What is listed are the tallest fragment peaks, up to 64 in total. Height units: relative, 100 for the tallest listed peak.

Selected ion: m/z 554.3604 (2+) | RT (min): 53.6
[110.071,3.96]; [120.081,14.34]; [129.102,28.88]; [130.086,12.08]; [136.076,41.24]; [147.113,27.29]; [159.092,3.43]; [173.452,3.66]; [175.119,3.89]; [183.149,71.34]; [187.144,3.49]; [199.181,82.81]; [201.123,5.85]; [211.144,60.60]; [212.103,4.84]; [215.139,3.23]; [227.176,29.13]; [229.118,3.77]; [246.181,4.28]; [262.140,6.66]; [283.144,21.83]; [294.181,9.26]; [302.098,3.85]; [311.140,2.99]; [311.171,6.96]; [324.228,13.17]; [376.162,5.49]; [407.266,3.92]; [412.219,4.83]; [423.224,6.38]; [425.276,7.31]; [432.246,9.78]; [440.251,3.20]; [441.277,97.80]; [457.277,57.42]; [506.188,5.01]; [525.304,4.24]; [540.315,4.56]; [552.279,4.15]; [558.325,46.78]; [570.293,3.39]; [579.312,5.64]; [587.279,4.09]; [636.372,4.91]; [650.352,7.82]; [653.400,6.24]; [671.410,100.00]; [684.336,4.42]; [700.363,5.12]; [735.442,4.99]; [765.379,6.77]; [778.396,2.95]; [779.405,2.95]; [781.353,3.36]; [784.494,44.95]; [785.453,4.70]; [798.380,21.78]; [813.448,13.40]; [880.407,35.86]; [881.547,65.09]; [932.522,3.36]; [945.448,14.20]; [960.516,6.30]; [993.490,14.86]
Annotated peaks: 147.113 = y1 +K, 246.181 = y2 +V, 457.277 = y4 +PN, 558.325 = y5 +T, 671.410 = y6 +I, 784.494 = y7 +L, 881.547 = y8 +P, 441.277 = y8 2+, 227.176 = b2 +IL, 324.228 = b3 +P, 129.102 = y1-H2O, 130.086 = y1-NH3, 440.251 = y4-NH3, 540.315 = y5-H2O, 653.400 = y6-H2O, 199.181 = a2, 183.149 = internal-LP-CO, 187.144 = internal-IT-CO, 211.144 = internal-LP, 212.103 = internal-PN, 215.139 = internal-IT, 311.171 = internal-PNV, 412.219 = internal-TPNV, 425.276 = internal-PLIT, 636.372 = internal-PLITPN
Best hit: ILPLITPNVK
Conf.: very high, 99%
Modifications: none | Precursor error: -0.1 ppm | Intensity explained: 71% | Backbone bonds with an ion: 7 of 9 | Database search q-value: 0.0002 | Stretches of unproven order: P7-N8
Probably co-isolated: ILDDAFGIDK (2+), giving 262.140 = y2, 432.246 = y4, 579.312 = y5, 650.352 = y6, 765.379 = y7, 880.407 = y8, 993.490 = y9

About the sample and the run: The study covers Sulfurospirillum multivorans and Sulfurospirillum cavolei NBRC 109482. Conditions of this sample: material: cells; extract: crude extract, short SDS gel cleanup. Protease used: trypsin. The instrument was Orbitrap Fusion, and the fragmentation method was HCD.